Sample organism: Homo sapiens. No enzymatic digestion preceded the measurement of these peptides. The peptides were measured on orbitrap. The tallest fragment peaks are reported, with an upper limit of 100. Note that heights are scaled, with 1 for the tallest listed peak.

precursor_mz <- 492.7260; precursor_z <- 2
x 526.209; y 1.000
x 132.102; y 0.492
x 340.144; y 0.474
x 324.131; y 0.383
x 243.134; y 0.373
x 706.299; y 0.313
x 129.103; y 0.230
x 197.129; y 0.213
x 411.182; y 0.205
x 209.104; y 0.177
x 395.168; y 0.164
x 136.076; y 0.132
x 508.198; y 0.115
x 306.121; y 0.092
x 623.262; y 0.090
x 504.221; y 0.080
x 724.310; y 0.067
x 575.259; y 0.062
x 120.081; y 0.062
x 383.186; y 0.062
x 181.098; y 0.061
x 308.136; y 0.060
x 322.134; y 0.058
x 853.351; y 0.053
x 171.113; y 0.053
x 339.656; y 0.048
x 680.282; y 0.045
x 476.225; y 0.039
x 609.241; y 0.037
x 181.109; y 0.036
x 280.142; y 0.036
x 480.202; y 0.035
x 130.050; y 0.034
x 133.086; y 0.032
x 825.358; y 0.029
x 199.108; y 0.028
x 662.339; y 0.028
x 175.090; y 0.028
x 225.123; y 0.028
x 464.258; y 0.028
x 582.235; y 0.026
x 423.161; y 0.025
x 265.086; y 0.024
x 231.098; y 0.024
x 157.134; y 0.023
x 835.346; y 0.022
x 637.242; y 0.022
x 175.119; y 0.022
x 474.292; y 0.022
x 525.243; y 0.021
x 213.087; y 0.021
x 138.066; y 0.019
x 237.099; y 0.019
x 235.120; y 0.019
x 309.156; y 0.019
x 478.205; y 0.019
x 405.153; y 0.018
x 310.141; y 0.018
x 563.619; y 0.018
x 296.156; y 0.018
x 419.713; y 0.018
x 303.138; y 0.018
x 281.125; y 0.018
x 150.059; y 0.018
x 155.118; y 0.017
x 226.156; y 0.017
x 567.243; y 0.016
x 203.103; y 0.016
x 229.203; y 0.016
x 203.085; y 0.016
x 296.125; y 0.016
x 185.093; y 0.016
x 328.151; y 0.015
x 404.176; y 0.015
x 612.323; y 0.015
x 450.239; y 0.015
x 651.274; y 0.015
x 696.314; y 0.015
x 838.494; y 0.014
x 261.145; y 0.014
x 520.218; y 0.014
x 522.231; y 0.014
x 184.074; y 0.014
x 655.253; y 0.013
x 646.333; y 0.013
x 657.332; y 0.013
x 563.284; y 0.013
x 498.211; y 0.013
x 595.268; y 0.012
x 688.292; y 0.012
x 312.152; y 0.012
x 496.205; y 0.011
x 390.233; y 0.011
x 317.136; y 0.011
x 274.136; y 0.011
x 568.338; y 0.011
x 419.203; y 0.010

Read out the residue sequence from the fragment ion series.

Given a precursor m/z of 492.7260 and a charge of 2+, the neutral mass equals 983.437 Da.

b series read N-terminus first; origin at a proton (1.007):
b2 203.085: +202.078 = perhaps A + M, or C + V, or D + S, or T + T (order unknown)
b3 340.144: +137.059 = H
b4 411.182: +71.038 = A
b5 526.209: +115.027 = D
b6 623.262: +97.053 = P
b7 724.310: +101.048 = T
b8 853.351: +129.041 = E
From the final b ion to the whole peptide (MH+ minus water): 113.08 = L/I

These singly charged ions give only part of the sequence: <gap 202.078>HADPTEL. Any L could be I.

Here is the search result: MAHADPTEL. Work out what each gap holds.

- MA: calculated 202.078, observed 202.078
Calculated mass 983.438 Da; observed 983.437 Da.

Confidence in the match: 99%
Ions assigned:
  132.10 y1
  171.11 int(PT-CO)
  175.09 a2
  181.10 int(PT-H2O)
  181.11 int(AH-CO)
  185.09 int(DP-CO)
  199.11 int(PT)
  203.09 b2
  203.10 int(TE-CO)
  209.10 int(AH)
  213.09 int(DP)
  231.10 int(TE)
  243.13 y2-H2O
  261.15 y2
  280.14 int(AHA)
  310.14 int(PTE-H2O)
  312.15 a3
  322.13 b3-H2O
  324.13 int(HAD)
  328.15 int(PTE)
  340.14 b3
  383.19 a4
  395.17 int(AHAD)
  411.18 b4
  498.21 a5
  508.20 b5-H2O
  526.21 b5
  595.27 a6
  623.26 b6
  696.31 a7
  706.30 b7-H2O
  724.31 b7
  825.36 a8
  835.35 b8-H2O
  853.35 b8